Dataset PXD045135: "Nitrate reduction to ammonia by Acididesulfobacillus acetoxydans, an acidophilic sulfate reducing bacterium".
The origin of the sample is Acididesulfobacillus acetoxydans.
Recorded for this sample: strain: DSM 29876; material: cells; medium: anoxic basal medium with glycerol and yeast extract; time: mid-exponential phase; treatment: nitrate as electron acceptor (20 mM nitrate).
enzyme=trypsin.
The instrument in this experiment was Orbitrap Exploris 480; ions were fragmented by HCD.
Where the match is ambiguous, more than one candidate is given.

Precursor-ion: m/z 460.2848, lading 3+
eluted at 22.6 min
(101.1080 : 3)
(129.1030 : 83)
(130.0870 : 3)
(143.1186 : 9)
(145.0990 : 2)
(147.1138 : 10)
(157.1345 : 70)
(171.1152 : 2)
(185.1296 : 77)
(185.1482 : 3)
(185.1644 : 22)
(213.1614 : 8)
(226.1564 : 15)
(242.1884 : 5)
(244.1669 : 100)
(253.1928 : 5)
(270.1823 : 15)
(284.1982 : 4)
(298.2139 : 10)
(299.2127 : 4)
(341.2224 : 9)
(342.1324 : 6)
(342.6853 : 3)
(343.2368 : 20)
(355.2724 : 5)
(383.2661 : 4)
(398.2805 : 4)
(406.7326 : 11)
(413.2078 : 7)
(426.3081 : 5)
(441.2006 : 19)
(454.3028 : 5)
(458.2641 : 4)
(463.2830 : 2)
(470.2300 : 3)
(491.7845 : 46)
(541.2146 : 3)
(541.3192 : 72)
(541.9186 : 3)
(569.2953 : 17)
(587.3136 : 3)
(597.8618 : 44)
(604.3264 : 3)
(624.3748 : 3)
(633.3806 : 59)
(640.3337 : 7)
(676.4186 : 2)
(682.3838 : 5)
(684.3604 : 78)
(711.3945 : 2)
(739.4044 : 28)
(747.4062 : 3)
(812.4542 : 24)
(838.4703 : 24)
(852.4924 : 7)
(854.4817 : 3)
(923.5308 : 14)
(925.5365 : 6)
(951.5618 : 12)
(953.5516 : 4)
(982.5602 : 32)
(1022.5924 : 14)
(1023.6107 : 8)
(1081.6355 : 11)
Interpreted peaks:
147.1138: y1
244.1669: y2
343.2368: y3
458.2641: y4
684.3604: y6
342.6853: y6++
812.4542: y7
406.7326: y7++
925.5365: y8
982.5602: y9
491.7845: y9++
1081.6355: y10
541.3192: y10++
597.8618: y11++
633.3806: y12++
185.1296: b2
298.2139: b3
454.3028: b5
129.1030: y1-H2O
130.0870: y1-NH3
226.1564: y2-H2O
569.2953: y5-H2O
624.3748: y12-H2O++
157.1345: a2
426.3081: a5
143.1186: int(GL-CO)
171.1152: int(GL)
185.1644: int(IV-CO)
213.1614: int(IV)
242.1884: int(LK)
270.1823: int(IVG)
284.1982: int(AIV)
341.2224: int(AIVG)
342.1324: int(PED)
383.2661: int(IVGL)
398.2805: int(VGLK)
441.2006: int(PEDV)
470.2300: int(KPED)
101.1080: Imm-K
Matches: {"IAIVGLKPEDVPK": 0.99}
Modified residues: none
Elemental formula: C64H111N15O18
Calculated mass: 1377.8232 Da
Intensity explained: 84%
Residues whose order the peaks leave open: P8-E9